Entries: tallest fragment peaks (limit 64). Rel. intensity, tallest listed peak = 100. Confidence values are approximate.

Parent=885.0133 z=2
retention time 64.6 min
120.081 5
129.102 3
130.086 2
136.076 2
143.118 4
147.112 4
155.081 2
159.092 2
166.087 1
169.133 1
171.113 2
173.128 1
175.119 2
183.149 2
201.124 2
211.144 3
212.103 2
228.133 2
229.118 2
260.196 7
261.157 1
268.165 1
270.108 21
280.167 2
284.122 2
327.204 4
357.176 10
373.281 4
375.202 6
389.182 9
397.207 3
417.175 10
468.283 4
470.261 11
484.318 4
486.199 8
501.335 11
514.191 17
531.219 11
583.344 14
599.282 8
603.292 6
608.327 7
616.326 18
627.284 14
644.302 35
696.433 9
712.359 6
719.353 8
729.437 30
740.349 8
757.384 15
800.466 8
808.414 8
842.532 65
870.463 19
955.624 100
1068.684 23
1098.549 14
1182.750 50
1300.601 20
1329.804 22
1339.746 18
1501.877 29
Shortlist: {"AVPGDFNLLLLDQLIK": "high, 99%"}
Modified residues: none
Molecular formula: C83H137N19O23
Theoretical neutral mass: 1768.0135 Da
Cleavages seen: 12 of 15
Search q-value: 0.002
Source protein: pyruvate decarboxylase (PPAR00522_LOCUS19080, A0A7S0VED7)
Neutral mass: 1768.012 Da
Peptide ends: one end was not made by the enzyme
Residues whose order the peaks leave open: A1-V2, G4-D5, L11-D12
Ion assignments:
955.624 → y8
842.532 → y7
1182.750 → y10
644.302 → internal PGDFNL
729.437 → y6
1501.877 → y13
1068.684 → y9
1329.804 → y11
270.108 → internal PGD
470.261 → internal LLDQ
531.219 → internal PGDFN
501.335 → y4
357.176 → internal LDQ
417.175 → internal PGDF
260.196 → y2
375.202 → internal FNL
120.081 → imm. F
484.318 → y4-NH3
143.118 → a2
373.281 → y3
147.112 → y1
129.102 → y1-H2O
229.118 → internal LD
171.113 → b2
201.124 → internal LD-CO
155.081 → internal PG
228.133 → internal NL
130.086 → y1-NH3
268.165 → b3

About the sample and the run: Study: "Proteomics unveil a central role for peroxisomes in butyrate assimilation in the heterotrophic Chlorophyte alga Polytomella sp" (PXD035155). Sample species: Polytomella sp. SAG 198.80. The sample: strain: SAG 198.80; material: cells; medium: HBP medium with butyrate (1 gC/L); time: exponential growth phase. Digest: trypsin. MS used: Q Exactive HF.